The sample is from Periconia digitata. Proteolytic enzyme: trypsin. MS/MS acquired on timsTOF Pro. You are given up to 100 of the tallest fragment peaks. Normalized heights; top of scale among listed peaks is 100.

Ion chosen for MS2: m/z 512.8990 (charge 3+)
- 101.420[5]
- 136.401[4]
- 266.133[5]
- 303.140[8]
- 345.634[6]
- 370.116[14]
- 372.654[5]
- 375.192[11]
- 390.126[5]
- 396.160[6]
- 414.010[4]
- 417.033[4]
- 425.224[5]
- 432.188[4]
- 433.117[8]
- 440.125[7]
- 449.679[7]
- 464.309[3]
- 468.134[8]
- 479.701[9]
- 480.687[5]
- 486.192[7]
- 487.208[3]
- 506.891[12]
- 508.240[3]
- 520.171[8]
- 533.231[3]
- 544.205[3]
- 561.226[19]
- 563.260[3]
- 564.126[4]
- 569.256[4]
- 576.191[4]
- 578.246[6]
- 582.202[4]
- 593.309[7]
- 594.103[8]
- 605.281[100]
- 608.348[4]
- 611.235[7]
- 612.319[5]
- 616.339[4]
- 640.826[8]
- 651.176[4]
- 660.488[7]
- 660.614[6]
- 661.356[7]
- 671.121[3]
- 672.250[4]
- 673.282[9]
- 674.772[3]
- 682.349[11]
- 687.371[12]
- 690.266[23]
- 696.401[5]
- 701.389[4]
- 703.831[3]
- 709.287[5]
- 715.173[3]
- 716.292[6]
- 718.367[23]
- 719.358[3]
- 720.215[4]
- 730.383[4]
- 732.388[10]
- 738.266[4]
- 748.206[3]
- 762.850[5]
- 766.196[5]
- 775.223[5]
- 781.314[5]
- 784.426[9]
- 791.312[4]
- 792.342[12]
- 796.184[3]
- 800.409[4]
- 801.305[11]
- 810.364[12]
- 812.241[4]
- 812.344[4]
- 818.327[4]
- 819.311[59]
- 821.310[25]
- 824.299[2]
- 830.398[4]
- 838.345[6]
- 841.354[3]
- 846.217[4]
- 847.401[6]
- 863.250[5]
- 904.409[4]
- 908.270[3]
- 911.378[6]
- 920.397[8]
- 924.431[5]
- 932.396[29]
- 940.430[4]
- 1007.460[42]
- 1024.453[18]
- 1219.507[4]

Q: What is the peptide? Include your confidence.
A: KDGMEEELTEEAR (confidence 99%)

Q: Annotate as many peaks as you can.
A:
- 375.19: y3
- 605.28: y5
- 303.14: y5++
- 718.37: y6
- 847.40: y7
- 432.19: b4
- 561.23: b5
- 690.27: b6
- 345.63: b6++
- 819.31: b7
- 932.40: b8
- 487.21: y4-NH3
- 830.40: y7-NH3
- 1219.51: y10-NH3
- 544.21: b5-NH3
- 672.25: b6-H2O
- 801.31: b7-H2O
- 673.28: b12-NH3++
- 533.23: a5
- 791.31: a7
- 506.89: precursor-H2O+++
- 390.13: internal-MEE

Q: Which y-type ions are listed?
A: y3, y5, y6 and y7.

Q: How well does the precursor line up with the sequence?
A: From the calculated m/z, 512.8997, an error of -1.4 ppm follows.